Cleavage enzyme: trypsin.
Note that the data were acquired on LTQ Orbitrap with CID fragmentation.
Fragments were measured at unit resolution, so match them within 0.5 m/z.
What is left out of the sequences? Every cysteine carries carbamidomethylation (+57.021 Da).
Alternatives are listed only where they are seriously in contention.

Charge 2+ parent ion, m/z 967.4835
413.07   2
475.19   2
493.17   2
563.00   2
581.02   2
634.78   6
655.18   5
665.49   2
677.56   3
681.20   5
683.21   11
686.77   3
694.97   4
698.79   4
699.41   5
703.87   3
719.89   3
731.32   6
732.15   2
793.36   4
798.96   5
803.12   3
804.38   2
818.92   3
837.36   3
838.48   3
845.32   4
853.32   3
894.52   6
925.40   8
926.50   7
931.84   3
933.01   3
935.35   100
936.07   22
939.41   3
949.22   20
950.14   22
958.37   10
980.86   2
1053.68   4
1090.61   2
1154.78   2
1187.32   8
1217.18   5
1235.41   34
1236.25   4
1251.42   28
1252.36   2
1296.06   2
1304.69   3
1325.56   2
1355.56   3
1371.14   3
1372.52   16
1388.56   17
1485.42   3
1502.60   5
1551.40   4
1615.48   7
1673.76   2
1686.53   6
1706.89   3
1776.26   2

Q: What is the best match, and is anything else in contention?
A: LM[+15.9949]STIHPEGNQFMIATK
Certainty: 0.98
Competing matches: -

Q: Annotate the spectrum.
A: 563.00 (y5), 681.20 (b6-H2O), 699.41 (b6), 837.36 (y15(2+)), 838.48 (y7), 925.40 (b8), 935.35 (y8-NH3), 958.37 (precursor-H2O(2+)), 1235.41 (y11), 1236.25 (y11 13C), 1355.56 (y12-NH3), 1372.52 (y12), 1502.60 (b13), 1615.48 (b14), 1673.76 (y15), 1686.53 (b15)

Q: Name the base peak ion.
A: m/z 935.35, ion y8-NH3, the last 8 residues (NQFMIATK), charge 1+ after loss of ammonia.

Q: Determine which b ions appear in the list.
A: b6, b8, b13, b14 and b15.

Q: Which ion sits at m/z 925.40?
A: m/z 925.40 is assigned as b8, that is, the first 8 residues (LMSTIHPE), charge 1+.

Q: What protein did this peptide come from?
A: P-type Ca(2+) transporter (C8U37_10563, A0A2T5IMW7), residues 426 to 442.